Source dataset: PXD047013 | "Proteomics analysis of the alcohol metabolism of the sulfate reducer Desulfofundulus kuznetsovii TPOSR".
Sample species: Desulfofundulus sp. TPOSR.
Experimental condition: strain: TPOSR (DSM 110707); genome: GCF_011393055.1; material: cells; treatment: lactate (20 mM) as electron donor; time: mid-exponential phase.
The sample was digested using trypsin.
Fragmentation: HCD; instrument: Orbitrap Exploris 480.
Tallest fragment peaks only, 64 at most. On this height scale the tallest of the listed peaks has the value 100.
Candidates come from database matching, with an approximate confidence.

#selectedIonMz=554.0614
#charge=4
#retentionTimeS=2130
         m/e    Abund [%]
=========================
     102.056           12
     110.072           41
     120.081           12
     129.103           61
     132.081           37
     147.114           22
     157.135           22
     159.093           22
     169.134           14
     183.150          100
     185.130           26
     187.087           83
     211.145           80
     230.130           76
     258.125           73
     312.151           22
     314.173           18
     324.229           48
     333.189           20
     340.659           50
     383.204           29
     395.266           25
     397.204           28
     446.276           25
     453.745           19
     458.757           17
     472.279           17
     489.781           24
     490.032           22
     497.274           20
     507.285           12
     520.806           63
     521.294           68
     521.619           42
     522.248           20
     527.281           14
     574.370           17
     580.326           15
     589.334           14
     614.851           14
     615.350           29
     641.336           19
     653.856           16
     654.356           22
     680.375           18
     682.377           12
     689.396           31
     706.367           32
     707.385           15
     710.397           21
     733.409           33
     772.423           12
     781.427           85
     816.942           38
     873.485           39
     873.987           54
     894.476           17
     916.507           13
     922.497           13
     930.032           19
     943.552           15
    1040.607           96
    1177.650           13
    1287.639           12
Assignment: AWPLLAPTWHPPISEELKK - 99%
Modified residues: none
Elemental formula: C107H161N25O26
Calculated mass: 2212.2045 Da
Precursor mass error: +5.4 ppm
Matched intensity: 52%
Bonds covered: 11 of 18
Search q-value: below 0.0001
Neutral mass: 2212.216 Da
Order not fixed by the main ion series: A1-W2, P7-T8, P12-I13, S14-K18
Annotation:
- Imm-E, 102.056
- Imm-H, 110.072
- y1-18, 129.103
- y1, 147.114
- Imm-W, 159.093
- a2, 230.130
- b2, 258.125
- int(PLL), 324.229
- int(PLLA), 395.266
- y8^2, 472.279
- y17^4, 489.781
- y17^4 iso1, 490.032
- y9^2, 520.806
- y13^3, 521.294
- int(PTWH), 522.248
- y10-18^2, 580.326
- y10^2, 589.334
- y11^2, 682.377
- y6, 733.409
- y13-18^2, 772.423
- y13^2, 781.427
- y14^2, 816.942
- y15^2, 873.485
- y15^2 iso1, 873.987
- y16^2, 930.032
- y8, 943.552
- y9, 1040.607
- y10, 1177.650